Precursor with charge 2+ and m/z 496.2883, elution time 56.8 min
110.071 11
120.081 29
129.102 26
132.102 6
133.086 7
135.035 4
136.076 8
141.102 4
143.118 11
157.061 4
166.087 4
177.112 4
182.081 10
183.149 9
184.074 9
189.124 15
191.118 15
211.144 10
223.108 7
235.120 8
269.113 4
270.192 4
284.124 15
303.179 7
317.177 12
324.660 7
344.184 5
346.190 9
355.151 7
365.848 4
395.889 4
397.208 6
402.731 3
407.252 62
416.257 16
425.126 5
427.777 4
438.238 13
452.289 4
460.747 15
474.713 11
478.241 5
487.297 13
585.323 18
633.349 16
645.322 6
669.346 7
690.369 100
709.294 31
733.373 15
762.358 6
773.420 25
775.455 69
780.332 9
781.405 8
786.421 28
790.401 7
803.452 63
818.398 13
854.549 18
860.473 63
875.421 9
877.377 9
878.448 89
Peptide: RLHPEGLGL
How sure: 99%
Could also be: none in contention
Mods: none
Elemental formula: C44H74N14O12
Monoisotopic mass: 990.5611 Da
Precursor error: +1.0 ppm
Share of listed intensity explained: 47%
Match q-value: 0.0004
Taxon: Homo sapiens
Measured neutral mass: 990.562 Da
Order not shown by the fragments: R1-L2, P4-E5
Annotation: 132.10 y1+, 189.12 y2+, 585.32 y6+, 270.19 b2+, 407.25 b3+, 633.35 b5+, 317.18 b5++, 690.37 b6+, 803.45 b7+, 860.47 b8+, 786.42 b7-NH3+, 775.46 a7+, 284.12 int. PEG, 397.21 int. PEGL, 110.07 H immonium

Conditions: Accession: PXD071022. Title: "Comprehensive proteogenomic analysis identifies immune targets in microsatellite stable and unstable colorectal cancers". The origin of the sample is Homo sapiens. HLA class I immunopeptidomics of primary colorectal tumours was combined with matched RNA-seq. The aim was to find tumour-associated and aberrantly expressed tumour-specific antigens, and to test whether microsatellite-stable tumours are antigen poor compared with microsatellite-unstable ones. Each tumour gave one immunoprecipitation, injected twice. Experimental condition: material: primary tumor tissue (colon); clinical group: mucinous adenocarcinoma; extract: HLA class I peptides (W6/32 immunoprecipitation). There was no protease digestion in this experiment. Acquired on Orbitrap Ascend.